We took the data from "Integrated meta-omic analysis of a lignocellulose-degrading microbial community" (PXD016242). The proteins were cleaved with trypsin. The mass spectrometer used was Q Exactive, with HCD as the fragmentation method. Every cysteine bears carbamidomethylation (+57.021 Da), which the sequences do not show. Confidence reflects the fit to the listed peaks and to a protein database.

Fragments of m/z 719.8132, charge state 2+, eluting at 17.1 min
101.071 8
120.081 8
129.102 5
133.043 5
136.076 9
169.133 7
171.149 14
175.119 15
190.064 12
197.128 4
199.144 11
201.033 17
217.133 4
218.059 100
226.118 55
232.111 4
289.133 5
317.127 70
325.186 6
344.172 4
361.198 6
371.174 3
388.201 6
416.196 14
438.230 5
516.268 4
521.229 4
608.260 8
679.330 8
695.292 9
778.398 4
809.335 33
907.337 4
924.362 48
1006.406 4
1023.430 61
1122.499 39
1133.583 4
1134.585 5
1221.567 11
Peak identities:
* 175.119 = y1+ +R
* 361.198 = y2+ +W
* 521.229 = y3+ +C
* 608.260 = y4+ +S
* 695.292 = y5+ +S
* 809.335 = y6+ +N
* 924.362 = y7+ +D
* 1023.430 = y8+ +V
* 1122.499 = y9+ +V
* 1221.567 = y10+ +V
* 218.059 = b2+ +GC
* 317.127 = b3+ +V
* 416.196 = b4+ +V
* 344.172 = y2-NH3+
* 907.337 = y7-NH3+
* 1006.406 = y8-NH3+
* 190.064 = a2+
* 289.133 = a3+
* 388.201 = a4+
* 171.149 = int VV-CO
* 199.144 = int VV
* 133.043 = immonium C(cam)
Shortlist:
- GCVVVDNSSCWR, 99%
Modified residues: only the fixed ones
Chemical formula: C58H91N19O20S2
Theoretical neutral mass: 1437.6129 Da
Precursor mass error: -0.7 ppm
Share of listed intensity explained: 75%
Bond coverage: 10 of 11
From protein: Aspartate-semialdehyde dehydrogenase (asd, A3DE16)
Protein's organism: Acetivibrio thermocellus
Measured neutral mass: 1437.612 Da
Stretches of unproven order: G1-C2